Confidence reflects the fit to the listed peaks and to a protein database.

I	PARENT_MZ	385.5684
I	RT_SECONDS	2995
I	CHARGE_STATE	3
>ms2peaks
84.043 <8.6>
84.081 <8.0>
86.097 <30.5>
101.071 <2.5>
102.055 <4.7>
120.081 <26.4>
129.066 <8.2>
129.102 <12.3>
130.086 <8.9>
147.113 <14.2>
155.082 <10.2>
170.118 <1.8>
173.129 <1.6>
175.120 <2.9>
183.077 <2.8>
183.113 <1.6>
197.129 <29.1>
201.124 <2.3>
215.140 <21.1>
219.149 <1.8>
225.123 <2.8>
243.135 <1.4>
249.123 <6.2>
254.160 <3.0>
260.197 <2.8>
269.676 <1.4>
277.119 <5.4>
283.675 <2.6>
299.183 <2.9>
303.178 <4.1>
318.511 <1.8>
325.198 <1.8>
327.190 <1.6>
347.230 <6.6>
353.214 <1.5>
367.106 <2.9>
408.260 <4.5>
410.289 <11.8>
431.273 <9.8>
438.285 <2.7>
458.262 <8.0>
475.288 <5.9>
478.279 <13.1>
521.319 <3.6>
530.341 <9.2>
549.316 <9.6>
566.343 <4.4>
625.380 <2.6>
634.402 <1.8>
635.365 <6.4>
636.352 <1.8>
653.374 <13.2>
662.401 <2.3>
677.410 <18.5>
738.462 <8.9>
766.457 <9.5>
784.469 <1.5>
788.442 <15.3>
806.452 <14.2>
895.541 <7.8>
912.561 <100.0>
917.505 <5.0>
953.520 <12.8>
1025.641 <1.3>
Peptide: EIPRAIQSLK (confidence 0.99)
Mods: none | Elemental formula: C51H91N15O15 | Explained intensity: 56% | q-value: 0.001 | Observed mass: 1153.683 Da | Residues the ladder does not order: R4-I6
Marked peaks: 84.043 -> immonium E-H2O, 84.081 -> immonium K-NH3, 86.097 -> immonium L/I, 101.071 -> immonium Q, 102.055 -> a1, 129.102 -> y1-H2O, 130.086 -> y1-NH3, 147.113 -> y1, 173.129 -> internal-SL-CO, 183.113 -> internal-SL-H2O, 201.124 -> internal-SL, 215.140 -> a2, 225.123 -> b2-H2O, 243.135 -> b2, 254.160 -> internal-PR, 260.197 -> y2, 325.198 -> internal-PRA, 347.230 -> y3, 408.260 -> y7²⁺, 438.285 -> internal-IPRA, 458.262 -> y4-NH3, 475.288 -> y4, 478.279 -> b4-H2O, 549.316 -> b5-H2O, 566.343 -> internal-PRAIQ, 653.374 -> internal-PRAIQS, 662.401 -> b6-H2O, 895.541 -> y8-NH3, 912.561 -> y8, 1025.641 -> y9
Likely also present: EAFEFVKQR, 3+, precursor 385.21. Ions: 175.120 -> y1, 303.178 -> y2, 431.273 -> y3, 530.341 -> y4, 677.410 -> y5, 806.452 -> y6, 953.520 -> y7

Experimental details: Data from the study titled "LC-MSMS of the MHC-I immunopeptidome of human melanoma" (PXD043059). organism=Homo sapiens. Sample details: extract: MHC class I immunoprecipitated peptides. No enzymatic digestion preceded the measurement of these peptides. What were the spectra measured on? orbitrap.